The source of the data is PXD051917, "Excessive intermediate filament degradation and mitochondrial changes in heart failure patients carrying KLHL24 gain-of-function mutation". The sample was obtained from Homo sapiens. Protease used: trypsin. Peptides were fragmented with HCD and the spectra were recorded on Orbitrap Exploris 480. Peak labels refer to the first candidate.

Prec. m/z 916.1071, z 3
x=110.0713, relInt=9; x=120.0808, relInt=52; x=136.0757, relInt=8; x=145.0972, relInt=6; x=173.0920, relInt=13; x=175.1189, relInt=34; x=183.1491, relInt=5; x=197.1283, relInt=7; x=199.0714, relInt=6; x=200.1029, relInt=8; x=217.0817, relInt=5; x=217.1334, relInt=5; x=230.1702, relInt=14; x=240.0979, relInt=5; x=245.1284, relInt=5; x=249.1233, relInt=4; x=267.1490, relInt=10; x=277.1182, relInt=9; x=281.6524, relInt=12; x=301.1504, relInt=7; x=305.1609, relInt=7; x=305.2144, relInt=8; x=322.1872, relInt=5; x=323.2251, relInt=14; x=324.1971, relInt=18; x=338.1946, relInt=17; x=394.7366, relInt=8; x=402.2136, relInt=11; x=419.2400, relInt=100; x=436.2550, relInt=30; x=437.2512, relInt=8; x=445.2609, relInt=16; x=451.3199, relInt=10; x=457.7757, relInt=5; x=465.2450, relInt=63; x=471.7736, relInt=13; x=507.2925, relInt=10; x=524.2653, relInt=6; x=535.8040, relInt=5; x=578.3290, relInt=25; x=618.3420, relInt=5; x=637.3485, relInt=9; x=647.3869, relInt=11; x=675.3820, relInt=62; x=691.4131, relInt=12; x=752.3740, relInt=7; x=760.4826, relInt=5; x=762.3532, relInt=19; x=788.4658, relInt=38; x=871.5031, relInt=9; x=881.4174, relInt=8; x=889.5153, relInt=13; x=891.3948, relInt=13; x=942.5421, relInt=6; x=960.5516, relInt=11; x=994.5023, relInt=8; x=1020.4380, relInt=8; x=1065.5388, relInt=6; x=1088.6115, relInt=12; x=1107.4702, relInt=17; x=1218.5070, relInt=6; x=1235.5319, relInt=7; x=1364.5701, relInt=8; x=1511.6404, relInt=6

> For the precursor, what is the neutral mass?
2745.299 Da; that is (m/z − 1.00728) times 3.

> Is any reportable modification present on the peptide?
Yes - a TMTpro tag on the N-terminus and carbamidomethylation on C1.

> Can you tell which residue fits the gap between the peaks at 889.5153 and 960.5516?
The gap comes to 71.0363. The residue that fits is alanine (A), residue mass 71.0371.

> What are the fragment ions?
175.1189 (y_1+ +R), 322.1872 (y_2+ +F), 419.2400 (y_3+ +P), 762.3532 (y_7+), 891.3948 (y_8+ +E), 1020.4380 (y_9+ +E), 1107.4702 (y_10+ +S), 1235.5319 (y_11+ +Q), 1364.5701 (y_12+ +E), 1511.6404 (y_13+ +F), 465.2450 (b_1+ +(tmtpro)-C(cam)), 675.3820 (b_3+ +PL), 788.4658 (b_4+ +L), 889.5153 (b_5+ +T), 960.5516 (b_6+ +A), 1088.6115 (b_7+ +Q), 305.1609 (y_2-NH3+), 402.2136 (y_3-NH3+), 1218.5070 (y_11-NH3+), 871.5031 (b_5-H2O+), 942.5421 (b_6-H2O+), 437.2512 (a_1+), 647.3869 (a_3+), 145.0972 (internal-TA-CO), 173.0920 (internal-TA), 199.0714 (internal-SE-H2O), 200.1029 (internal-AQ), 217.0817 (internal-SE), 217.1334 (internal-PF-CO), 245.1284 (internal-PF), 249.1233 (internal-FE-CO), 277.1182 (internal-FE), 301.1504 (internal-TAQ), 120.0808 (imm F), 305.2144 (intact tag)

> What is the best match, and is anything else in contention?
(tmtpro)-C(cam)PLLTAQFFEQSEEGGNDPFR [high]

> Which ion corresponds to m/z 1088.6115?
The ion observed at m/z 1088.6115 is b_7+. It represents the first 7 residues (CPLLTAQ), charge 1+.

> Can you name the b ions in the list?
b1, b3, b4, b5, b6 and b7.

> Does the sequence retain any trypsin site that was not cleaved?
It has none.

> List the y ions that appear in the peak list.
y1, y2, y3, y7, y8, y9, y10, y11, y12 and y13.